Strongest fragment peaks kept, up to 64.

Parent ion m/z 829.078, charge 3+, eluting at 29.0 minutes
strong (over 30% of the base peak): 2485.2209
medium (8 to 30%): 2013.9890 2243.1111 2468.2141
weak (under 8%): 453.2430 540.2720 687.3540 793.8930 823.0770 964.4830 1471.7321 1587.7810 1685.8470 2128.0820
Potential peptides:
1) EIDISNQVDVSNLRDPETDAVR | 90%
Elemental formula: C102H169N31O41
Matched intensity: 83%
Cleavages seen: 6 of 21
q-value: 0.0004
From protein: Cytochrome b-c1 complex subunit Rieske, mitochondrial (AM587_10011233, W2M1B7)
Location: 124-145
Species: Phytophthora nicotianae
Precursor neutral mass: 2484.212 Da
Order not fixed by the main ion series: E1-I2, I4-S5, N6-Q7, V10-R22
Identified fragments:
m/z 453.24: b4-H2O
m/z 540.27: b5-H2O
m/z 793.89: y14++
m/z 823.08: parent-H2O+++
m/z 964.48: y17++
m/z 1471.73: y13
m/z 1685.85: y15
m/z 2128.08: y19
m/z 2243.11: y20
m/z 2485.22: parent

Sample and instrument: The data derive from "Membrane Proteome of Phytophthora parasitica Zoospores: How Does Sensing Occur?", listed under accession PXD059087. Organism of origin: Phytophthora nicotianae. Experimental condition: material: zoospore flagella membrane fraction; time: zoospore stage; medium: V8 liquid medium, then 2% water agar for 7 days, zoospores released in water; extract: membrane-enriched (Mem-PER), SDS-PAGE gel band in-gel tryptic digest. Protease for the digest: trypsin. Mass spectrometer: timsTOF Pro.